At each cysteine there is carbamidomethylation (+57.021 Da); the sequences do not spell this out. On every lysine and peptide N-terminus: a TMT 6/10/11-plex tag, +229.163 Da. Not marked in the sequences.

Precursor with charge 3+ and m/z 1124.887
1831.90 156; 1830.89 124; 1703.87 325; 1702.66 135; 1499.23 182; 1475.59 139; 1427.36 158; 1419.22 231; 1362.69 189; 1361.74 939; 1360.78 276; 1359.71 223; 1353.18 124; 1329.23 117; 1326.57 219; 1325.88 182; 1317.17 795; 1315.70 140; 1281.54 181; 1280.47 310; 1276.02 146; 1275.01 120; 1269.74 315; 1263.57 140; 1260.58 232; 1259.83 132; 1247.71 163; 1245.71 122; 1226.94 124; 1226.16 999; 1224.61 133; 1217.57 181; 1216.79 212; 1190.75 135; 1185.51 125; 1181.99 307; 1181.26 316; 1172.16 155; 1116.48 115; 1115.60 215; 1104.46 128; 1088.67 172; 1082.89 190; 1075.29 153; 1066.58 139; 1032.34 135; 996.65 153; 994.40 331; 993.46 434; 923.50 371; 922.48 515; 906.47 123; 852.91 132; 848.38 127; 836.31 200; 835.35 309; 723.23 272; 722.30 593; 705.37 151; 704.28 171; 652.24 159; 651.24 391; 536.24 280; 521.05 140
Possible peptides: {"AAFGQ(deam)GSGPIMLDEVQCTGTEASLADCK": "75%"}
Ion assignments: 536.24: y2+; 651.24: y3+; 652.24: y3+ iso1; 704.28: y4-H2O+; 722.30: y4+; 723.23: y4+ iso1; 835.35: y5+; 836.31: y5+ iso1; 852.91: b15++; 906.47: b8+; 922.48: y6+; 923.50: y6+ iso1; 993.46: y7+; 994.40: y7+ iso1; 996.65: b17++; 1066.58: b19-H2O++; 1104.46: y8-H2O+; 1185.51: y19++; 1190.75: b21++; 1226.16: b22++; 1247.71: b11+; 1260.58: b23-H2O++; 1263.57: y10-NH3+; 1269.74: b23++; 1280.47: y10+; 1281.54: y10+ iso1; 1317.17: b24-H2O++; 1360.78: b12+; 1361.74: b25++; 1475.59: b13+; 1499.23: b27++; 1703.87: b15+; 1831.90: b16+

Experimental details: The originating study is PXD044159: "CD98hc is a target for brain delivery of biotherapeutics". Organism(s): Homo sapiens. Digestion: trypsin. The instrument was Orbitrap Fusion, and the fragmentation method was CID. Fragments were measured at unit resolution, so match them within 0.5 m/z.